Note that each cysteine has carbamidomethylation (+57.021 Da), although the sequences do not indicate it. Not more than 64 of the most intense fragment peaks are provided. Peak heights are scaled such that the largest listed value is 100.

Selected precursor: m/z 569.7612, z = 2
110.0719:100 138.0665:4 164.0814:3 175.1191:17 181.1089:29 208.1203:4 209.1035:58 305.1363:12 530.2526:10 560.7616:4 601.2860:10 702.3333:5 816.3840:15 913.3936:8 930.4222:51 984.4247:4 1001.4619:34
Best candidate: HANNTASMHR (confidence 99%)
Formula: C44H71N19O15S
Theoretical neutral mass: 1137.5098 Da
Precursor error: -1.7 ppm
Intensity explained: 97%
Source protein: Cannabinoid receptor 1 (Cnr1, P47746)
Residues: 436-445
Organism: Mus musculus
Neutral mass: 1137.508 Da
Stretches of unproven order: S7-H9
Assignments:
ion	m/z
imm. H	110.07
y1	175.12
a2	181.11
b2	209.10
b6^2	305.14
y4	530.25
p-H2O^2	560.76
y5	601.29
y6	702.33
y7	816.38
y8-NH3	913.39
y8	930.42
y9-NH3	984.42
y9	1001.46

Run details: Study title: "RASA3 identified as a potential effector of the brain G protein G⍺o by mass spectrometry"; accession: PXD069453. The sample derives from Mus musculus. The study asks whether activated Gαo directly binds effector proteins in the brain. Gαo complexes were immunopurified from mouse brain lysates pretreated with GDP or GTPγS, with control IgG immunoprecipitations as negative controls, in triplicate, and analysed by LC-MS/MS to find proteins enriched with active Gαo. Recorded for this sample: material: whole brain lysate immunoprecipitate; treatment: anti-Gαo IP, GDP; dose: 100 µM nucleotide; extract: gel plug in-gel tryptic digest. The proteins underwent trypsin digestion. The instrument was Q Exactive Plus.